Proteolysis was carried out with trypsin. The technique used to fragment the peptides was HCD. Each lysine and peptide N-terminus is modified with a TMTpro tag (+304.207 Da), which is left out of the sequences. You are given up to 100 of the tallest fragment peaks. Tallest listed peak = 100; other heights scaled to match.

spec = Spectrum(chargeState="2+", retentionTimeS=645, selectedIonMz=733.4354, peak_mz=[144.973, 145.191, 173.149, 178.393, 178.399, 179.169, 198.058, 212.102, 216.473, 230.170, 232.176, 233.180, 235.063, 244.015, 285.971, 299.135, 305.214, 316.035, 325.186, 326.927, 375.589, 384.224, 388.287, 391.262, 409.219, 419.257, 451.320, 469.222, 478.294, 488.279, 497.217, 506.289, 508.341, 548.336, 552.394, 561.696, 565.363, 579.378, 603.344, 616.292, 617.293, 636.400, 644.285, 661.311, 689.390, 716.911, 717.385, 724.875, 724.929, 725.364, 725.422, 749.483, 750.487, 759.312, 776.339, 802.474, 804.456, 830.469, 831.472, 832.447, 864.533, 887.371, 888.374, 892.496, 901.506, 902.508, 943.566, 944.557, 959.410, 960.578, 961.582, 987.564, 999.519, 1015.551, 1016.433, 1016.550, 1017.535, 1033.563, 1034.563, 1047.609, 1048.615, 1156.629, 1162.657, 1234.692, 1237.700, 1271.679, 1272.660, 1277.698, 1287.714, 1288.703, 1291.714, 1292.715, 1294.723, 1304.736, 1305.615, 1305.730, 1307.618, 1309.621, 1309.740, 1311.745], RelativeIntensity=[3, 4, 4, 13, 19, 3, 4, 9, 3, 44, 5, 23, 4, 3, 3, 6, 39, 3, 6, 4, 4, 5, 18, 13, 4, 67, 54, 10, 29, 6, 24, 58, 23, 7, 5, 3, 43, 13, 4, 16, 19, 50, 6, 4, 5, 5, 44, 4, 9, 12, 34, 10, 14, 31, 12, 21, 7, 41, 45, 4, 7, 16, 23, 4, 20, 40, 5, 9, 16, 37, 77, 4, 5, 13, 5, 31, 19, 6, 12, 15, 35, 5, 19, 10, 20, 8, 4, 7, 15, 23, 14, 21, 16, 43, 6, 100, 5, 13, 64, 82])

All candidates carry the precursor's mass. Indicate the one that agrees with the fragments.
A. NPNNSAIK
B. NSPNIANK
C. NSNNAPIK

B.

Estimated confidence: near certain
Fragment annotation: 299.135 is SPN internal, 305.214 is whole tag, 325.186 is PNI internal, 391.262 is a1, 419.257 is b1, 451.320 is y1, 478.294 is a2, 488.279 is b2-H2O, 506.289 is b2, 548.336 is y2-NH3, 565.363 is y2, 603.344 is b3, 636.400 is y3, 689.390 is a4, 717.385 is b4, 749.483 is y4, 802.474 is a5, 830.469 is b5, 901.506 is b6, 960.578 is y6, 1015.551 is b7, 1047.609 is y7